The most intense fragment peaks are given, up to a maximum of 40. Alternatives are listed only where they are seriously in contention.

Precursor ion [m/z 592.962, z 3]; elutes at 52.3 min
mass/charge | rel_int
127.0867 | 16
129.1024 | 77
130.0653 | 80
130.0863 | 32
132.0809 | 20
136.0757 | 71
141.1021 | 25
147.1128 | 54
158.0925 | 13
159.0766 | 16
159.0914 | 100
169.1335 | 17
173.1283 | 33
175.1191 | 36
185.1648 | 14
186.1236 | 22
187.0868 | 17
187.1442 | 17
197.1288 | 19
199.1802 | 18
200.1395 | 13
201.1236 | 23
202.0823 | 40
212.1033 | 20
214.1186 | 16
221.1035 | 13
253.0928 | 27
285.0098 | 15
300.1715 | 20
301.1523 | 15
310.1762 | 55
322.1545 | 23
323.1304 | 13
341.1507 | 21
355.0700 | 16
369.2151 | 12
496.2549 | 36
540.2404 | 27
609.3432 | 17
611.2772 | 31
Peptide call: SSLHDAWASNVIWYK
Certainty: 90%
Modified residues: none
Formula: C83H117N21O23
Theoretical neutral mass: 1775.8631 Da
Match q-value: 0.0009
Fragment assignments: 129.1024 = y1-H2O, 130.0863 = y1-NH3, 136.0757 = imm(Y), 147.1128 = y1, 159.0914 = imm(W), 301.1523 = int SNV, 310.1762 = y2, 496.2549 = y3, 540.2404 = b5, 609.3432 = y4, 611.2772 = b6

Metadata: Protease: trypsin. Method used for fragmentation: HCD.